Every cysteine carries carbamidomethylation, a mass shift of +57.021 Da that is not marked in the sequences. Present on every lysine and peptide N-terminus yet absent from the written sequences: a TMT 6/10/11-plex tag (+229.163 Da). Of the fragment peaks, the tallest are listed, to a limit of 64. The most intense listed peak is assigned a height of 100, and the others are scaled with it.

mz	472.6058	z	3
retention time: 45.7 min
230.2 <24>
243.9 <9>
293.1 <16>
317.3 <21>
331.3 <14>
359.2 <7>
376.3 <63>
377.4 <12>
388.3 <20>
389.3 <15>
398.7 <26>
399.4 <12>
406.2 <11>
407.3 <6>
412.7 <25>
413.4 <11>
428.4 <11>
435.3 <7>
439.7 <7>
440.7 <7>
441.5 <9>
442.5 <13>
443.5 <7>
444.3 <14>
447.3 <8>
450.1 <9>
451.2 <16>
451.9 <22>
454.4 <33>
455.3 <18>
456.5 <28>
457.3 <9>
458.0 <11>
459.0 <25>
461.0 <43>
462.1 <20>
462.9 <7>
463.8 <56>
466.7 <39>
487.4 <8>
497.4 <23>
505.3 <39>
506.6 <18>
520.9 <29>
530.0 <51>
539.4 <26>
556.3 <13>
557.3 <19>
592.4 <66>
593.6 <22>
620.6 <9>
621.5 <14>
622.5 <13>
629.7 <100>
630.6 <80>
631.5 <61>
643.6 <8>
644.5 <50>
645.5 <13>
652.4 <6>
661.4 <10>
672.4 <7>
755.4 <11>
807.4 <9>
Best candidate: RGAFYSEK 99%
Modifications: only the fixed ones
Molecular formula: C59[13C]8H104N14[15N]2O17
Precursor mass error: -1.3 ppm
Cleavages seen: 5 of 7
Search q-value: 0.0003
Organism: Mus musculus
Precursor neutral mass: 1414.796 Da
Residues whose order the peaks leave open: R1-A3
Peak assignments:
376.3	y1
505.3	y2
592.4	y3
755.4	y4
451.9	y5^2+
661.4	b4
331.3	b4^2+
412.7	b5^2+
456.5	b6^2+
520.9	b7^2+
359.2	y1-NH3
497.4	b3-NH3
447.3	b6-H2O^2+
487.4	y6^2+ or y2-H2O
466.7	prec-H2O^3+
377.4	y1 isotope
593.6	y3 isotope

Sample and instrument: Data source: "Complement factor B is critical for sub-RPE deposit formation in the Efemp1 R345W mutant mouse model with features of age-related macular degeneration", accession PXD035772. Origin (species): Mus musculus. Protease: trypsin. Setup: Orbitrap Fusion Lumos, CID. Fragment masses are of low resolution, good to about 0.5 m/z.